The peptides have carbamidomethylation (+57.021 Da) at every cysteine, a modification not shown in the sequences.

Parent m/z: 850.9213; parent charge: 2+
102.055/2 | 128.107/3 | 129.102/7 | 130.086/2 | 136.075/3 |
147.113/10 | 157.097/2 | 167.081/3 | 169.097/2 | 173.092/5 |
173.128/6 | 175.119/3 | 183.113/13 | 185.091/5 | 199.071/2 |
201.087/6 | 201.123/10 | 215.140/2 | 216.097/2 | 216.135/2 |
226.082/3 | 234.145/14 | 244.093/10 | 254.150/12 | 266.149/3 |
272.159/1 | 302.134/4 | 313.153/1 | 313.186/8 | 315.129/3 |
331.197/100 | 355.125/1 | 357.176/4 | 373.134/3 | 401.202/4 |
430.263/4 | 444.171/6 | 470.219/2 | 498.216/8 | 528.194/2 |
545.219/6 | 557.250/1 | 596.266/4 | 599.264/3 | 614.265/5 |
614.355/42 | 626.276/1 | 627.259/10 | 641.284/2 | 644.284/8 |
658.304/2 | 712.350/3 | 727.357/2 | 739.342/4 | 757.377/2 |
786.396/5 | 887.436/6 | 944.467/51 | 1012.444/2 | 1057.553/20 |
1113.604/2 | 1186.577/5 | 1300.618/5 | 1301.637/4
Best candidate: VTAENEIGTGDPSVPSK - almost certain
Theoretical neutral mass: 1699.8265 Da; Matched intensity: 88%; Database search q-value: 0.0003; Organism: Danio rerio; Measured neutral mass: 1699.828 Da
Ion assignments: 102.06 -> imm(E), 129.10 -> y1-H2O, 130.09 -> y1-NH3, 147.11 -> y1, 157.10 -> PS-CO internal, 167.08 -> PS-H2O internal, 173.09 -> TA internal, 173.13 -> a2, 183.11 -> b2-H2O, 185.09 -> PS internal, 201.09 -> AE internal, 201.12 -> b2, 216.10 -> GTG internal, 216.14 -> y2-H2O, 226.08 -> EN-H2O internal, 234.15 -> y2, 244.09 -> EN internal, 254.15 -> b3-H2O, 272.16 -> b3, 302.13 -> TAE internal, 313.19 -> y3-H2O, 315.13 -> AEN internal, 331.20 -> y3, 355.13 -> ENE-H2O internal, 357.18 -> NEI internal, 373.13 -> ENE internal, 401.20 -> b4, 430.26 -> y4, 444.17 -> AENE internal, 498.22 -> b5-NH3, 614.36 -> y6, 626.28 -> b6-H2O, 627.26 -> b6-NH3, 644.28 -> b6, 712.35 -> y7-NH3, 757.38 -> b7, 786.40 -> y8, 887.44 -> y9, 944.47 -> y10, 1057.55 -> y11, 1186.58 -> y12, 1300.62 -> y13

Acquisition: The analysed material came from Danio rerio. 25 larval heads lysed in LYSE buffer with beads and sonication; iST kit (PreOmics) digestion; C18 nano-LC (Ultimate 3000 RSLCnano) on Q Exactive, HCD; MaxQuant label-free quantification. Enzyme: trypsin. Spectra were acquired on Q Exactive. Charge deconvolution was applied to those fragments whose charge was readable.